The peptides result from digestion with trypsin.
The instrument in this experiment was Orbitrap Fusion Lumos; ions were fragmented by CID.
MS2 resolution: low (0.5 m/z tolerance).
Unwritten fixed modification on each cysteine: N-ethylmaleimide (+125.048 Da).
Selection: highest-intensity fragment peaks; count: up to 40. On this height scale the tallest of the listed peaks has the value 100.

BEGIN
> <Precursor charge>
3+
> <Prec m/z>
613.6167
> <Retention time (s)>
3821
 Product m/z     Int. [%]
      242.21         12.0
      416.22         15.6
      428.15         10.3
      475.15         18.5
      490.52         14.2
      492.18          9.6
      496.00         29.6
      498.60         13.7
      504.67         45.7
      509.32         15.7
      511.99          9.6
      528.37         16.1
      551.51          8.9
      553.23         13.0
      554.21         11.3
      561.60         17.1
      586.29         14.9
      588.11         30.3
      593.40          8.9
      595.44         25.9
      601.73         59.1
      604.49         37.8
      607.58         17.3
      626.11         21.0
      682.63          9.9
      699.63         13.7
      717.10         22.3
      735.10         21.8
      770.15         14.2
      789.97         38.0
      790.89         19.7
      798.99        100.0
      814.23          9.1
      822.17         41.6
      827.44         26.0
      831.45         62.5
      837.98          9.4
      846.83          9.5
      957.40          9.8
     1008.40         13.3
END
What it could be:
- EHYDNYWNEINTLK | 99%
Precursor mass error: +0.6 ppm | Explained intensity: 42% | Cleavages seen: 6 of 13 | Measured neutral mass: 1837.828 Da | Order not shown by the fragments: E1-Y6, N11-T12, L13-K14
Fragment ions:
ion	m/z
y7(2+)	416.22
y4	475.15
b7(2+)	504.67
y8(2+)	509.32
b8(2+)	561.60
y5	588.11
precursor-H2O(3+)	607.58
b9(2+)	626.11
b10(2+)	682.63
y6	717.10
b12(2+)	789.97
b6	822.17
y7	831.45
b13-H2O(2+)	837.98
b7	1008.40